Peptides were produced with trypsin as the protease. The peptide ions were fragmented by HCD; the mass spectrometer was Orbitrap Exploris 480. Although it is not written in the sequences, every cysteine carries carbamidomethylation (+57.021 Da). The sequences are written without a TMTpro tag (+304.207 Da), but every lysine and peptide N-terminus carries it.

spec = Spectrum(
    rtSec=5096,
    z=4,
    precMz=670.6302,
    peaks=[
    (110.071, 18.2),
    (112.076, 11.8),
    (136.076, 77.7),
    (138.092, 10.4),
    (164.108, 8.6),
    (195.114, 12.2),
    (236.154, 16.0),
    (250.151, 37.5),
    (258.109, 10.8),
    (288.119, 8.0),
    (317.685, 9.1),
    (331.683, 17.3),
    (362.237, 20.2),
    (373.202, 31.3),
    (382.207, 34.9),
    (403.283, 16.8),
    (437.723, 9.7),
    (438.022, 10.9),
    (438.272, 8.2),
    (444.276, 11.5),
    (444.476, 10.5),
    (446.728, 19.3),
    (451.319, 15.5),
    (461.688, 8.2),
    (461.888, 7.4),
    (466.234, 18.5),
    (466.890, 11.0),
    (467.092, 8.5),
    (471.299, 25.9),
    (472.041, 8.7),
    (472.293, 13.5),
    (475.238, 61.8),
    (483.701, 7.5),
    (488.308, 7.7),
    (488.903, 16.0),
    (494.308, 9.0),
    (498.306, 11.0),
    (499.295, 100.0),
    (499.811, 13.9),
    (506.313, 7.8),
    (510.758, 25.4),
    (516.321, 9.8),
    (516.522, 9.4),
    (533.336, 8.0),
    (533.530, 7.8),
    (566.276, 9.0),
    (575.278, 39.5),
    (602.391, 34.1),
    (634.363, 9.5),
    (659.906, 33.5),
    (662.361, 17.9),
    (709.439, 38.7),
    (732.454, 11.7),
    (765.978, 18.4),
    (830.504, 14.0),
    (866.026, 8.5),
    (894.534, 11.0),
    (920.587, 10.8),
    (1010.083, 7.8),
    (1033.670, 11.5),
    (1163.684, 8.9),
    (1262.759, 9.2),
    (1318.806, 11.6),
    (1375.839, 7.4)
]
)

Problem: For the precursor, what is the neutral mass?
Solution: It is 2678.492 Da, since (m/z − 1.00728) × 4 gives that value.

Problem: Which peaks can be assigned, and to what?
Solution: 451.319 (y1), 403.283 (y4++), 920.587 (y5), 1033.670 (y6), 602.391 (y8++), 1318.806 (y9), 659.906 (y9++), 709.439 (y10++), 765.978 (y11++), 830.504 (y12++), 866.026 (y13++), 894.534 (y14++), 362.237 (b1), 499.295 (b2), 250.151 (b2++), 662.361 (b3), 331.683 (b3++), 382.207 (b4++), 446.728 (b5++), 475.238 (b6++), 510.758 (b7++), 575.278 (b8++), 373.202 (b4-H2O++), 437.723 (b5-H2O++), 466.234 (b6-H2O++), 566.276 (b8-H2O++), 471.299 (a2), 634.363 (a3), 258.109 (int EGA), 288.119 (int TEG), 110.071 (imm(H)), 136.076 (imm(Y))

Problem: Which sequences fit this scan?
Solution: GHYTEGAELVDAVLDVVRK
P(correct): 0.99

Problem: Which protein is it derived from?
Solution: Tubulin beta-4A chain (TUBB4A, P04350), residues 104 to 122; the same sequence is also encoded elsewhere (other genes: 1).

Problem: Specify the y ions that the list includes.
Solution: y1, y4, y5, y6, y8, y9, y10, y11, y12, y13 and y14.

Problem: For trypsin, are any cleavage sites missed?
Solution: The peptide has 1, after R18.

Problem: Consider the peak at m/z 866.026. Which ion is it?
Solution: Ion: y13++. m/z: 866.026. Corresponds to the last 13 residues (AELVDAVLDVVRK), charge 2+.